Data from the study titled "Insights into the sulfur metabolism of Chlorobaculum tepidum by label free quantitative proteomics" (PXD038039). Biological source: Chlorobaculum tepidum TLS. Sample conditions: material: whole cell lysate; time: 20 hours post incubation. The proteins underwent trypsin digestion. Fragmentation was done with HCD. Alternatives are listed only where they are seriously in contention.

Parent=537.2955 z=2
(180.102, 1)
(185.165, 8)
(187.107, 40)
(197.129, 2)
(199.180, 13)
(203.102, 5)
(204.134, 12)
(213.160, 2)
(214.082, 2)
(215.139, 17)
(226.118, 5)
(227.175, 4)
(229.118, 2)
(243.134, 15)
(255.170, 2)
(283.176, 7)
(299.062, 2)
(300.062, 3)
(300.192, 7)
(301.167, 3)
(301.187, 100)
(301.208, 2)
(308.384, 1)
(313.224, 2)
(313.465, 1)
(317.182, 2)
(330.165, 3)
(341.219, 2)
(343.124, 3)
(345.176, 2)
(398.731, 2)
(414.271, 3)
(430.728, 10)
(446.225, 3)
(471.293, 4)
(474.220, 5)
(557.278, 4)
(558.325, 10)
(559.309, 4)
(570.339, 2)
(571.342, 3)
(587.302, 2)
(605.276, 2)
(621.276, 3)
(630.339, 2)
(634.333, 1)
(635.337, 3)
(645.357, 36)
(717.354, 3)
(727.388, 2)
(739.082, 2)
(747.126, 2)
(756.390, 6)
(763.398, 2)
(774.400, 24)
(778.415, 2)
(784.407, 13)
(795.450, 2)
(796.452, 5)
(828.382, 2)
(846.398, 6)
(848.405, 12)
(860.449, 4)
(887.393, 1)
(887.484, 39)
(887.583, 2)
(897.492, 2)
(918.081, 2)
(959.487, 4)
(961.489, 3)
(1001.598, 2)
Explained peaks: 185.165 -> int(VL-CO) | 187.107 -> b2 | 204.134 -> y2 | 213.160 -> int(VL) | 215.139 -> int(LE-CO) | 243.134 -> int(LE) | 283.176 -> y3-H2O | 300.192 -> b3 | 301.187 -> y3 | 330.165 -> int(LES) | 345.176 -> int(SSGL) | 414.271 -> y4 | 471.293 -> y5 | 558.325 -> y6 | 645.357 -> y7 | 756.390 -> y8-H2O | 774.400 -> y8 | 887.484 -> y9
Top candidate: SVLESSGLPGK
P(correct): 0.99
Elemental formula: C46H80N12O17 | Precursor mass error: +0.0 ppm | Intensity explained: 65% | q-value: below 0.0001 | From protein: DNA gyrase subunit B (gyrB, Q8KAA3) | Protein positions: 404-414 | Neutral mass: 1072.576 Da | Order not shown by the fragments: S1-V2, G10-K11
Further peaks fit a co-eluting peptide: ILGGIANM[Oxidation]NR, charge 2, m/z 537.79; its peaks: 227.175 -> b2 | 341.219 -> b4 | 621.276 -> y5 | 848.405 -> y8 | 961.489 -> y9